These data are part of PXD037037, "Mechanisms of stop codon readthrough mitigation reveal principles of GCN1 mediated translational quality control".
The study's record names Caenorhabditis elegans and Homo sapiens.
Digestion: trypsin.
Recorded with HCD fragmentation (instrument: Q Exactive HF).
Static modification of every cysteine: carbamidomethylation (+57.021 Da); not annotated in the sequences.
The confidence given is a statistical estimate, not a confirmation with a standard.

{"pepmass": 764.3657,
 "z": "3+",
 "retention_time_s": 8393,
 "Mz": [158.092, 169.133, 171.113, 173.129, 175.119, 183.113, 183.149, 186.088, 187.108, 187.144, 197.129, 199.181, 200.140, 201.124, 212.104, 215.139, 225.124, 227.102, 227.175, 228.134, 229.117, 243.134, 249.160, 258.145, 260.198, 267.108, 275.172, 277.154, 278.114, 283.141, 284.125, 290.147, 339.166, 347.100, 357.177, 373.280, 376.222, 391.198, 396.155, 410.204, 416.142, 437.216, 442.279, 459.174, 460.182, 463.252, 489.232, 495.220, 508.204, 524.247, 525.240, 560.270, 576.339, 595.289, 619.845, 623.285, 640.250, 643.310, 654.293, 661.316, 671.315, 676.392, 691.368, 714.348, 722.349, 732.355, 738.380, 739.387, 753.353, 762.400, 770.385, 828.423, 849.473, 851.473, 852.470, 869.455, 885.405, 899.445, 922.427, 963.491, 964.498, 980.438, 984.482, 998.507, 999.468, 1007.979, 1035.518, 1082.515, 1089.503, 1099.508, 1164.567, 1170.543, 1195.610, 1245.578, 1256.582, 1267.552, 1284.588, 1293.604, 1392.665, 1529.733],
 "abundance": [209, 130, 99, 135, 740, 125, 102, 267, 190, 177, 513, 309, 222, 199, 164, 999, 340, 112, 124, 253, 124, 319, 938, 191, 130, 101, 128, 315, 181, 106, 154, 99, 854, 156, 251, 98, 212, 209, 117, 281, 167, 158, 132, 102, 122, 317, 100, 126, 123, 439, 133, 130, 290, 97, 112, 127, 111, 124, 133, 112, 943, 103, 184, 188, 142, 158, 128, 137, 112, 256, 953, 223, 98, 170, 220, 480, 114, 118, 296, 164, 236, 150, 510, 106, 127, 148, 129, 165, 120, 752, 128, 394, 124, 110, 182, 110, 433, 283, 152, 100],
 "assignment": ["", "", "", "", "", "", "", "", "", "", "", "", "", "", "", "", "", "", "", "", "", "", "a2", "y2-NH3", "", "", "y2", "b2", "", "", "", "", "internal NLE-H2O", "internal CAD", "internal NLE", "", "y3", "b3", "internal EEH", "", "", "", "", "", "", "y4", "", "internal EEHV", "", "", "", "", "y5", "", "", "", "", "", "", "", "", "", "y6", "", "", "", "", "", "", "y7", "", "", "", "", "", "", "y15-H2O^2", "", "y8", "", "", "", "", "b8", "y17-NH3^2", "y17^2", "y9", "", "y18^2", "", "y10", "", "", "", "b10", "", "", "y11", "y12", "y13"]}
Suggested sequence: IYNLEEHVEELCADLSTQK, firm
Formula: C98H155N25O36S
From protein: acylaminoacyl-peptidase (dpf-5, Q9TYX1)
Position in protein: 127-145
Order taken from the database: L4-E6, Q18-K19